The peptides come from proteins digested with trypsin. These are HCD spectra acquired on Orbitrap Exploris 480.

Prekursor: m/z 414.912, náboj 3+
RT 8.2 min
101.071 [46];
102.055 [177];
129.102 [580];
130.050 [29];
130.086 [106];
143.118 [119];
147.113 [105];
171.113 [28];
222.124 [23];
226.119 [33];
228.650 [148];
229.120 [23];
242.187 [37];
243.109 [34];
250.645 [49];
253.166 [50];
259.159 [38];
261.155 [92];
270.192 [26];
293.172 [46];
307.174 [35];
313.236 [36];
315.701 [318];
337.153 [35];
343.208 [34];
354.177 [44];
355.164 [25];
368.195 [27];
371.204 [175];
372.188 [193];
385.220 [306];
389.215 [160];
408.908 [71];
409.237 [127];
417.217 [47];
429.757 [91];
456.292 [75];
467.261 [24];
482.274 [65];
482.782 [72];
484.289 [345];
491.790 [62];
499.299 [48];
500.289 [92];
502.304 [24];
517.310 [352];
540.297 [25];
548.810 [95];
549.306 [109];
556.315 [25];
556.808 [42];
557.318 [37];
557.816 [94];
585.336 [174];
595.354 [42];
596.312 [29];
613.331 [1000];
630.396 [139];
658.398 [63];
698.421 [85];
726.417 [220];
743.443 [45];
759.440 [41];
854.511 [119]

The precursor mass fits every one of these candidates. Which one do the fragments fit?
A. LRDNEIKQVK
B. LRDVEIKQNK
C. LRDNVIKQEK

B fits best. In terms of matched b and y ions, the counts are 6 for A, 17 for B and 6 for C.

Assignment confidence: near certain
Assigned peaks:
y1	147.113
y2	261.155
y3	389.215
y4	517.310
y4(2+)	259.159
y5	630.396
y5(2+)	315.701
y6	759.440
y7(2+)	429.757
b2	270.192
b3	385.220
b4	484.289
b5	613.331
b6	726.417
b7	854.511
b8(2+)	491.790
b9(2+)	548.810
y1-H2O	129.102
y1-NH3	130.086
y3-H2O	371.204
y3-NH3	372.188
y4-H2O	499.299
y4-NH3	500.289
y4-NH3(2+)	250.645
y9-H2O(2+)	556.315
y9-NH3(2+)	556.808
b2-NH3	253.166
b3-NH3	368.195
b4-NH3	467.261
b8-H2O(2+)	482.782
b9-NH3(2+)	540.297
a4	456.292
a5	585.336
a6	698.421
precursor-H2O(3+)	408.908
precursor-NH3(3+)	409.237
internal VE	229.120
internal IK	242.187
internal QN	243.109
Q immonium	101.071
E immonium	102.055